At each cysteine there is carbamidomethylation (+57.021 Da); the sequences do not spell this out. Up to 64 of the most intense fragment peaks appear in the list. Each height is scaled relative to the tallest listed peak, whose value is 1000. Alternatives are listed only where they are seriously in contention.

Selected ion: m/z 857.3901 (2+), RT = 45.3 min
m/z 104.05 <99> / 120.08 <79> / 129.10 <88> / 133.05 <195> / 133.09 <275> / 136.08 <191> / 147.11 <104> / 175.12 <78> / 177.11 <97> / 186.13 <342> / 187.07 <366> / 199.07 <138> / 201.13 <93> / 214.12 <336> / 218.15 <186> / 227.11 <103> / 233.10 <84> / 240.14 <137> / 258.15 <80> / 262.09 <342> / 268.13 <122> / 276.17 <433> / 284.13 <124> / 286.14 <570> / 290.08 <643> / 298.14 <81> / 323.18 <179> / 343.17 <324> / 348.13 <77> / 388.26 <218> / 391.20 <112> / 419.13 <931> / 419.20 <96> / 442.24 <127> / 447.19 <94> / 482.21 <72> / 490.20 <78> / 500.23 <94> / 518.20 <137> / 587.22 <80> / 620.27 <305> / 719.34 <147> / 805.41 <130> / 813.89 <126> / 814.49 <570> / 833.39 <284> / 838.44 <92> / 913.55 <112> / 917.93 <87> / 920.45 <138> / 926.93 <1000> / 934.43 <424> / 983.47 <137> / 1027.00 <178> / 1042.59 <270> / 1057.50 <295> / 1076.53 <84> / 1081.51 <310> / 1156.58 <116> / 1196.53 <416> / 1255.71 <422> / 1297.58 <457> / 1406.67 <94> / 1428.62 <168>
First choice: EGVMTDFTNVNDDTR (fairly high, 90%)
Mods: none
Formula: C69H108N20O29S
Monoisotopic mass: 1712.7312 Da
Mass error: +20.1 ppm
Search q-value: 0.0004
Organism: Carnobacterium divergens
Observed mass: 1712.766 Da
Residues whose order the peaks leave open: E1-G2, N11-D12
Ion assignments:
m/z 104.05 <99> = imm. M / 120.08 <79> = imm. F / 129.10 <88> = ? / 133.05 <195> = ? / 133.09 <275> = ? / 136.08 <191> = ? / 147.11 <104> = ? / 175.12 <78> = y1+ / 177.11 <97> = ? / 186.13 <342> = ? / 187.07 <366> = b2+ / 199.07 <138> = ? / 201.13 <93> = ? / 214.12 <336> = ? / 218.15 <186> = ? / 227.11 <103> = ? / 233.10 <84> = ? / 240.14 <137> = ? / 258.15 <80> = a3+ / 262.09 <342> = ? / 268.13 <122> = b3-H2O+ / 276.17 <433> = y2+ / 284.13 <124> = ? / 286.14 <570> = b3+ / 290.08 <643> = ? / 298.14 <81> = ? / 323.18 <179> = ? / 343.17 <324> = ? / 348.13 <77> = int. MTD / 388.26 <218> = ? / 391.20 <112> = y3+ / 419.13 <931> = ? / 419.20 <96> = ? / 442.24 <127> = ? / 447.19 <94> = int. VMTD / 482.21 <72> = ? / 490.20 <78> = ? / 500.23 <94> = ? / 518.20 <137> = ? / 587.22 <80> = ? / 620.27 <305> = y5+ / 719.34 <147> = y6+ / 805.41 <130> = ? / 813.89 <126> = ? / 814.49 <570> = ? / 833.39 <284> = y7+ / 838.44 <92> = ? / 913.55 <112> = ? / 917.93 <87> = ? / 920.45 <138> = ? / 926.93 <1000> = ? / 934.43 <424> = y8+ / 983.47 <137> = ? / 1027.00 <178> = ? / 1042.59 <270> = ? / 1057.50 <295> = ? / 1076.53 <84> = ? / 1081.51 <310> = y9+ / 1156.58 <116> = ? / 1196.53 <416> = y10+ / 1255.71 <422> = ? / 1297.58 <457> = y11+ / 1406.67 <94> = ? / 1428.62 <168> = y12+

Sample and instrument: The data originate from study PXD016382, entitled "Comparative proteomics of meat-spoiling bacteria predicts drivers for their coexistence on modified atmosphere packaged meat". Enzyme: trypsin. The fragmentation method was HCD, and the measurements were made on Q Exactive HF-X.